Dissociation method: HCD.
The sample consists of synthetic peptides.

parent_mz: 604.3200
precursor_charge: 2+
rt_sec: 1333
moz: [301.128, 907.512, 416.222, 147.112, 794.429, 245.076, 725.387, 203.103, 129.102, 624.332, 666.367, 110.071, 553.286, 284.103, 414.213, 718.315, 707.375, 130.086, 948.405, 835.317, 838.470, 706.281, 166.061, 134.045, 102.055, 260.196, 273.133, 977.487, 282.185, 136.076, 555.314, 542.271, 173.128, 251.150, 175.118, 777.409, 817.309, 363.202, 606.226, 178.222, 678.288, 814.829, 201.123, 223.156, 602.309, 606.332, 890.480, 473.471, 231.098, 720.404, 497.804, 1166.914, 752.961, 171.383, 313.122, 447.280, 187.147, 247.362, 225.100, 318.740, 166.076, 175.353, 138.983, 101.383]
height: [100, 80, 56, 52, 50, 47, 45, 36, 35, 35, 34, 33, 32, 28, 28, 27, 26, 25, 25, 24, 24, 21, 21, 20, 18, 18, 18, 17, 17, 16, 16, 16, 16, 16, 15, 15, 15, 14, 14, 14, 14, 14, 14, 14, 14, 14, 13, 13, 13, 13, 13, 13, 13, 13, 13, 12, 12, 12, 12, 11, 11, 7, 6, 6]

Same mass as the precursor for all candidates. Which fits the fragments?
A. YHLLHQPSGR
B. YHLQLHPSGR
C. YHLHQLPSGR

The answer is YHLQLHPSGR, option B. Matches among the b and y ions: 6 for A, 9 for B and 6 for C.

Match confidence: 99%
Interpreted peaks: imm(H) at 110.071, imm(Y) at 136.076, y1 at 175.118, a2 at 273.133, b2 at 301.128, b3 at 414.213, y4 at 416.222, b4 at 542.271, y5 at 553.286, y6 at 666.367, y7-17 at 777.409, y7 at 794.429, y8-17 at 890.480, y8 at 907.512